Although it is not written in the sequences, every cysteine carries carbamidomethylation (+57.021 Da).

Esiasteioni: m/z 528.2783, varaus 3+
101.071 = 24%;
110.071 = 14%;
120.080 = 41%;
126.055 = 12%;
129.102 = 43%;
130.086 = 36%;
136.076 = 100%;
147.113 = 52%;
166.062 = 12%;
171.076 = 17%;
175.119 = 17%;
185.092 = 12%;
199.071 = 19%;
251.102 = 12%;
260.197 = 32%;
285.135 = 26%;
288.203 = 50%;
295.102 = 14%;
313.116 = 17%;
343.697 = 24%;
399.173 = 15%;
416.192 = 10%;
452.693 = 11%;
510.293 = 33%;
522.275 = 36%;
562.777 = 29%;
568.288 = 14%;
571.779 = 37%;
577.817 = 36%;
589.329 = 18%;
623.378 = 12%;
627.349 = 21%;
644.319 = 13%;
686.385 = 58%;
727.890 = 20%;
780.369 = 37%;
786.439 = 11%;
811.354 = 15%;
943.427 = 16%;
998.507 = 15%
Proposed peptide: QSNVRPDYLSYLK (99%)
Formula: C71H111N19O22; Precursor error: -1.3 ppm; Explained intensity: 59%; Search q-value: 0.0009; Source protein: Mitochondrial COX1 translation regulator PET309 (PET309, P32522); Precursor neutral mass: 1581.813 Da; Order not fixed by the main ion series: S2-N3, R5-D7, S10-Y11
Annotation:
  101.071 a1
  129.102 y1-H2O
  130.086 y1-NH3
  136.076 Y immonium
  147.113 y1
  199.071 b2-NH3
  251.102 int. SY
  260.197 y2
  313.116 b3-NH3
  510.293 y4
  522.275 parent-H2O+++
  568.288 b5-NH3
  571.779 b10-H2O++
  577.817 y9++
  623.378 y5
  627.349 y10++
  727.890 y12++
  780.369 b7-NH3
  786.439 y6
  943.427 b8-NH3

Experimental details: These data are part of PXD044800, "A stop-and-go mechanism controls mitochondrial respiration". Organism(s): Saccharomyces cerevisiae. Sample conditions: material: mitochondria. Cleaved with trypsin. Tandem mass spectra were obtained on Orbitrap Exploris 480.